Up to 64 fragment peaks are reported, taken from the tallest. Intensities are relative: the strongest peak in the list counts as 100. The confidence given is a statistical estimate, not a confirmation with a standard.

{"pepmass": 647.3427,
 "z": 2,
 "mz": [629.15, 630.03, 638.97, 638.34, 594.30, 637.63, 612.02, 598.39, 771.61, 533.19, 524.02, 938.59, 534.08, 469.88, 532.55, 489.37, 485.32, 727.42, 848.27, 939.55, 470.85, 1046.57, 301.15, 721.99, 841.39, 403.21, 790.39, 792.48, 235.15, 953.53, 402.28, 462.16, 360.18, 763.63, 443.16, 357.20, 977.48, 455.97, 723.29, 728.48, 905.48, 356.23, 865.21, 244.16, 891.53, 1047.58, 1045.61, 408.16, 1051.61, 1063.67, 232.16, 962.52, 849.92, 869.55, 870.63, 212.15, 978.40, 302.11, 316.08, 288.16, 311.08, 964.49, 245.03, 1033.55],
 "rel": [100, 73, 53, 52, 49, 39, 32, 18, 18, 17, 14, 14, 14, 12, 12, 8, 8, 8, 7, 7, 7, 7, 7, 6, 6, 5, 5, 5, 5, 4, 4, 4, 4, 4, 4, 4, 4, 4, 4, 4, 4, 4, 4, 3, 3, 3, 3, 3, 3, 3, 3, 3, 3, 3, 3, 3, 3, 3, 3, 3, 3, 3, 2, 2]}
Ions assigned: y2 at 244.16; y3 at 357.20; y7 at 727.42; y8 at 841.39; y9 at 938.59; y9++ at 469.88; y10 at 1051.61; b3 at 356.23; precursor-H2O++ at 638.34; y7 M+1 at 728.48; y9 M+1 at 939.55
Call: QNLPNPDASLPK
Estimated probability: 95%
Calculated monoisotopic mass: 1292.6725 Da
Explained intensity: 16%
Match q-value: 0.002
Protein's organism: Saccharomyces cerevisiae
Measured neutral mass: 1292.671 Da
Order not shown by the fragments: Q1-N2, P6-S9, P11-K12

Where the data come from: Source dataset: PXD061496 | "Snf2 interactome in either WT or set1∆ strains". The sample material stems from Saccharomyces cerevisiae. Conditions of this sample: material: Snf2-GFP affinity purification; extract: GFP nanobody pull-down, in-gel trypsin digest. Digestion of the proteins employed trypsin. Measurements were performed with Orbitrap Fusion as the instrument. Fragment tolerance: 0.5 m/z.